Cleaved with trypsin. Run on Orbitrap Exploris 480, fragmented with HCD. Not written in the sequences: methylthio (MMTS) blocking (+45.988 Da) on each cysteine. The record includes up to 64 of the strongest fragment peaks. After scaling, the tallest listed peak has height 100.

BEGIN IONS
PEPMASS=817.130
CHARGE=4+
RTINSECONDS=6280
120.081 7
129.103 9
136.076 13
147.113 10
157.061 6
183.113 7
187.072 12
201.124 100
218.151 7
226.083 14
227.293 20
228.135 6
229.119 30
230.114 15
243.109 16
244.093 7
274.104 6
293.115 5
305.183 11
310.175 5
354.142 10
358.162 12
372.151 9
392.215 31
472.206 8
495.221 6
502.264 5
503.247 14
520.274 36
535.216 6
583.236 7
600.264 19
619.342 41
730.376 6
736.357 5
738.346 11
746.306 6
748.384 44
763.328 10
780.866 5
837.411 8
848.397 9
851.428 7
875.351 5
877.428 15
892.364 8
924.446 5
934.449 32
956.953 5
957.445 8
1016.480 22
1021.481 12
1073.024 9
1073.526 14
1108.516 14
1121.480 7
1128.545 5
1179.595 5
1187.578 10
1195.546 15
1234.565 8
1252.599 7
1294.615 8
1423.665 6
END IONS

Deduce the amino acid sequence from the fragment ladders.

For the precursor at m/z 817.130 in charge state 4+, the neutral mass is 3264.491 Da.

y-ion series, C-terminus onward, starting at 19.018 (water plus a proton):
y1 147.113: +128.095 = K
y2 218.151: +71.038 = A
y3 305.183: +87.032 = S
y4 392.215: +87.032 = S
y5 520.274: +128.059 = Q
y6 619.342: +99.068 = V
y7 748.384: +129.042 = E
y8 877.428: +129.044 = perhaps E
y9 934.449: +57.021 = G
y10 1021.481: +87.032 = S
y11 1108.516: +87.035 = S
y12 1195.546: +87.030 = S
y13 1294.615: +99.069 = V
y14 1423.665: +129.050 = E
Gap from the last y ion to MH+: 1841.83 = a gap, not read here

b series, read from the N-terminus, starting from a proton (1.007):
b2 229.119: +228.112 = a gap that fits D + L/I, or E + V, or M + P (order open)
b3 358.162: +129.043 = E
b4 472.206: +114.044 = N
b5 600.264: +128.058 = Q
b6 763.328: +163.064 = Y
b7 892.364: +129.036 = E
b9 1121.480: +229.116 = a gap that fits Q + T (order open)
b10 1234.565: +113.085 = L/I

Given the precursor mass, the b ion at 1234.565 and the y ion at 1423.665 break bonds that are 608.28 apart: a gap, not read here

Putting the steps together: <228.112>ENQYE<229.116>L<608.28>EVSSSG<129.044>EVQSSAK. This is not a full sequence. Each L may be isoleucine.

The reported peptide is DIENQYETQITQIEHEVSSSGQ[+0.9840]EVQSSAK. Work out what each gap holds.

DI accounts for the 228.112 gap (calc. 228.111).
TQ accounts for the 229.116 gap (calc. 229.106).
TQIEH accounts for the 608.28 gap (calc. 608.292).
Q[+0.9840] accounts for the 129.044 gap (calc. 129.043).
The peptide's calculated mass is 3264.491 Da.

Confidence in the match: 98%
Ion assignments:
* 201.124 = a2
* 748.384 = y7
* 619.342 = y6
* 520.274 = y5
* 934.449 = y9
* 392.215 = y4
* 229.119 = b2
* 1016.480 = y19²⁺
* 600.264 = b5
* 243.109 = int. NQ
* 1195.546 = y12
* 230.114 = int. TQ
* 877.428 = y8
* 1108.516 = y11
* 503.247 = y5-NH3
* 226.083 = int. EN-H2O
* 1073.526 = y20²⁺ 13C
* 136.076 = immonium Y
* 358.162 = b3
* 187.072 = int. GQ[+0.9840]
* 1021.481 = y10
* 305.183 = y3
* 1187.578 = y22²⁺
* 147.113 = y1
* 354.142 = int. ENQ-H2O
* 763.328 = b6
* 129.103 = y1-H2O
* 1073.024 = y20²⁺
* 372.151 = int. ENQ
* 957.445 = y18-NH3²⁺
* 472.206 = b4
* 1234.565 = b10
* 1294.615 = y13
* 892.364 = b7
* 244.093 = int. EN
* 1121.480 = b9
* 583.236 = b5-NH3
* 218.151 = y2
* 730.376 = y7-H2O
* 1423.665 = y14
* 746.306 = b6-NH3
* 535.216 = int. ENQY
* 228.135 = int. VQ
* 495.221 = int. EHEV
* 274.104 = int. SGQ[+0.9840]
* 1128.545 = y21-NH3²⁺
* 502.264 = y5-H2O
* 310.175 = y6²⁺
* 293.115 = int. YE
* 875.351 = b7-NH3
* 780.866 = y15²⁺
* 956.953 = y18-H2O²⁺